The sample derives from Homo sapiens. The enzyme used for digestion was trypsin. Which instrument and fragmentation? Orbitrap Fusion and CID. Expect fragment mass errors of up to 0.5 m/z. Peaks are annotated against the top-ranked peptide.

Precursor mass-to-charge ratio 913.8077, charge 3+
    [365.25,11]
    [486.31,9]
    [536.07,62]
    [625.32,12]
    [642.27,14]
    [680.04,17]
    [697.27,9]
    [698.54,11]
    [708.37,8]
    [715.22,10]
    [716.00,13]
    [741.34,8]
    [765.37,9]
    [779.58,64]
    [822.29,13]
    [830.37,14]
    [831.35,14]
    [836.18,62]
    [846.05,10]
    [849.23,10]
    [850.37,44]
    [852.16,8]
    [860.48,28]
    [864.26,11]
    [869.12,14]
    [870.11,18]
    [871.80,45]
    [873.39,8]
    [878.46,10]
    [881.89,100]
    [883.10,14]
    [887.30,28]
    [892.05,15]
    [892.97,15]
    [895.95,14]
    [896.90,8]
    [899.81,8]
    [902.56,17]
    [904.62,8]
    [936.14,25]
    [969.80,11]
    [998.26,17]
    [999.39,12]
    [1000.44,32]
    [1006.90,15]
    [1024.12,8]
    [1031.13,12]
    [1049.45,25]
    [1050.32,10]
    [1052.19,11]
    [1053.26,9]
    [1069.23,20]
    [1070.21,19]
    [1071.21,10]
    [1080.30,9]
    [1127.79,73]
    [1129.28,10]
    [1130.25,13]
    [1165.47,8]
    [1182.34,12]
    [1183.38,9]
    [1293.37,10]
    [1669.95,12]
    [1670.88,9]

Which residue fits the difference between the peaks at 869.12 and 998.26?
A gap of 129.14 fits glutamate (E), residue mass 129.04.

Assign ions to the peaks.
642.27 -> y_6, 741.34 -> y_7, 869.12 -> y_8, 998.26 -> y_9, 1069.23 -> y_10, 1182.34 -> y_11, 892.97 -> y_16++, 365.25 -> b_4++, 536.07 -> b_7++, 715.22 -> b_10++, 779.58 -> b_11++, 836.18 -> b_12++, 871.80 -> b_13++, 936.14 -> b_14++, 1000.44 -> b_15++, 1049.45 -> b_16++, 1127.79 -> b_17++, 846.05 -> b_20+++, 852.16 -> y_8-NH3, 1052.19 -> y_10-NH3 or b_7-H2O, 999.39 -> y_9 M+1, 1183.38 -> y_11 M+1

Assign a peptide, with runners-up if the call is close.
[TMT6plex]-LRDDLLDC[Carbamidomethyl]QAQLAEQVRPGQAN
Estimated confidence: 99%
Not ruled out: n/a

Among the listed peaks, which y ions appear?
y6, y7, y8, y9, y10, y11 and y16.